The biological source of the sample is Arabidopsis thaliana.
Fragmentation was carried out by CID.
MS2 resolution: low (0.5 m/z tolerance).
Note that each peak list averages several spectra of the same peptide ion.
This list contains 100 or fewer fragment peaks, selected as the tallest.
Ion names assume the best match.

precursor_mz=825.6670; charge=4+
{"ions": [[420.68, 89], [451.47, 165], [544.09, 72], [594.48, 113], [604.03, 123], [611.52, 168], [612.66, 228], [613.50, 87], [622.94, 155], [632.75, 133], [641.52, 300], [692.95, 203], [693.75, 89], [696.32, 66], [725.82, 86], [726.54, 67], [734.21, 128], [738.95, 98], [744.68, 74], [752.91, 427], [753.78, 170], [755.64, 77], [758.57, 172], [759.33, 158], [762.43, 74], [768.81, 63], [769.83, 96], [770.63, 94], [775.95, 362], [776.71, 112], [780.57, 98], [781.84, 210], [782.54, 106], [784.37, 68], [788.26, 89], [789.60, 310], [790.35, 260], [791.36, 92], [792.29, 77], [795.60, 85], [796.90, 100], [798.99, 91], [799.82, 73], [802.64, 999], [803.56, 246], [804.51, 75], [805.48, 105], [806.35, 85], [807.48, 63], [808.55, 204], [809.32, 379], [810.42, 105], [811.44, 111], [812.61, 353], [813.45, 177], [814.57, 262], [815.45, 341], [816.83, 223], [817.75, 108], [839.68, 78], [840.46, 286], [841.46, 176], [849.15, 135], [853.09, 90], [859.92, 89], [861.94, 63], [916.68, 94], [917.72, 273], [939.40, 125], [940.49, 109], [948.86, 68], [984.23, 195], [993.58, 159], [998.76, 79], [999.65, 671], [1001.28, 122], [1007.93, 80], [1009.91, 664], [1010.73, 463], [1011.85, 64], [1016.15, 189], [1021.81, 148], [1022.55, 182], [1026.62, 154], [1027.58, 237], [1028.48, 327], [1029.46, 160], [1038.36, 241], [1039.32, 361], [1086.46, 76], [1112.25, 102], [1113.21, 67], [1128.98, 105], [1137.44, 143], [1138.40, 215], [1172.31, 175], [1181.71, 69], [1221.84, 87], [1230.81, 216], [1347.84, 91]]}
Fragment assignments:
- b12++ or b5, 802.64
- b16++, 1009.91
- b11++, 752.91
- y16++, 1028.48
- y9++, 641.52
- y4, 840.46
- b14++, 917.72
- b21++, 1230.81
- y4 isotope, 841.46
- y2, 611.52
- y1, 451.47
- b9++, 622.94
- y6, 1026.62
- y13++, 849.15
- y5, 939.40
- b13++, 859.92
- b7, 1086.46
- b7++, 544.09
- b5-H2O, 784.37
- y3, 726.54
Possible peptides:
#1 [iTRAQ8plex]-IVGVEHFTGPYVN[Deamidated]DGQGPTSVNDC[Carbamidomethyl]K[iTRAQ8plex], 90%
#2 [iTRAQ8plex]-IVGVEHFTGPYVNDGQ[Deamidated]GPTSVNDC[Carbamidomethyl]K[iTRAQ8plex], 10%
Localization is not certain.
PTMs: an iTRAQ 8-plex tag on the N-terminus, deamidation on N13, carbamidomethylation on C24 and an iTRAQ 8-plex tag on K25; Molecular formula: C130[13C]14H223N37[15N]2O47S; Explained intensity: 29%; Cleavages seen: 13 of 24